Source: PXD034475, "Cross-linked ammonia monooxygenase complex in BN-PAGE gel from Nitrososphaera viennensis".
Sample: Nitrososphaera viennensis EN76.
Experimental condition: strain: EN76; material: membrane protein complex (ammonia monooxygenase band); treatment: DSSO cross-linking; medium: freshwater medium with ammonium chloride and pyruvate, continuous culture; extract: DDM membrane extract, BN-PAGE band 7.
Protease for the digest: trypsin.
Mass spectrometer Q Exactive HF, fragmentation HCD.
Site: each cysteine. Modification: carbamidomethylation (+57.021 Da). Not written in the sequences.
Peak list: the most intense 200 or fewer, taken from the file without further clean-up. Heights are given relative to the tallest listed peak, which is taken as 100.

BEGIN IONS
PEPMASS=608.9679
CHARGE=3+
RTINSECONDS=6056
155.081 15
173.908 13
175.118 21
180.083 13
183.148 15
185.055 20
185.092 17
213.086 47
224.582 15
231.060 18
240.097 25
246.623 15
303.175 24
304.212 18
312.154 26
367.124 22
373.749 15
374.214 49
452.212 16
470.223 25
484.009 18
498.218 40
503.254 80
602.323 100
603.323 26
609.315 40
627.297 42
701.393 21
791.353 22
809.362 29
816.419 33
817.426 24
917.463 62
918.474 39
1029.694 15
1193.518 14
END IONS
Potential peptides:
#1 DDGPIPDVVTDVVEAQR [99%]
Calculated monoisotopic mass: 1823.8901 Da | Share of listed intensity explained: 76% | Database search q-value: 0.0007 | Protein's organism: Nitrososphaera viennensis | Residues the ladder does not order: G3-I5, P6-V8
Peak assignments:
- internal GP, 155.081
- y1+, 175.118
- internal PD-CO, 185.092
- internal PD, 213.086
- b2+, 231.060
- y2+, 303.175
- internal PDV, 312.154
- b4-H2O+, 367.124
- y3+, 374.214
- a5+, 470.223
- b5+, 498.218
- y4+, 503.254
- y5+, 602.323
- y5+ isotope, 603.323
- internal PDVVTD, 627.297
- y6+, 701.393
- b8-H2O+, 791.353
- b8+, 809.362
- y7+, 816.419
- y7+ isotope, 817.426
- y8+, 917.463
- y8+ isotope, 918.474